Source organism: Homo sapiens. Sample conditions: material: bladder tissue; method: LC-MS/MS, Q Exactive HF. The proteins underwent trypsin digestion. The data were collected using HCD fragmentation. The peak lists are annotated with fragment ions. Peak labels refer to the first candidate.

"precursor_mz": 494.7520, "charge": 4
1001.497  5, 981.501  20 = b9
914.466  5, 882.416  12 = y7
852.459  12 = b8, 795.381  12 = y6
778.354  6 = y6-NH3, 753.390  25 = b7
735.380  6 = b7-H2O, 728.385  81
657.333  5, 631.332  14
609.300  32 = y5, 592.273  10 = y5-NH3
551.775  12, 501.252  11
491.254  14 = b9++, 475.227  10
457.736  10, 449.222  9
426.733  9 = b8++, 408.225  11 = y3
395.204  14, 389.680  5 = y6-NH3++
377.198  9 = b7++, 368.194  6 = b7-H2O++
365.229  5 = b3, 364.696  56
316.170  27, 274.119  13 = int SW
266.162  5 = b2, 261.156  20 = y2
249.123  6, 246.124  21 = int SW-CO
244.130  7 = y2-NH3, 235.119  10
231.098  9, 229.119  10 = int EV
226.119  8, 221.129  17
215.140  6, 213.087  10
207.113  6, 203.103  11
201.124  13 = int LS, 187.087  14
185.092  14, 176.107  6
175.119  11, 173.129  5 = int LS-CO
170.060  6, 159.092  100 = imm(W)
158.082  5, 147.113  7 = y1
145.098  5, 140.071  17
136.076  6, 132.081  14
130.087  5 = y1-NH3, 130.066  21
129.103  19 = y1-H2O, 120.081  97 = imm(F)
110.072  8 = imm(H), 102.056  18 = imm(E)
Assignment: KHVSATEVELSWNSFNK - firm, 99%
PTMs: none
Monoisotopic mass: 1974.9799 Da
Explained intensity: 54%
Source protein: Villin-like protein (VILL, O15195)
Location: 144-160
Order not fixed by the main ion series: K1-H2, S4-E7, N13-S14
Likely interfering peptide: ETFTSWPHVGYR [z=3] - 175.119 (y1), 231.098 (b2), 395.204 (y3), 631.332 (y5), 728.385 (y6), 914.466 (y7), 1001.497 (y8)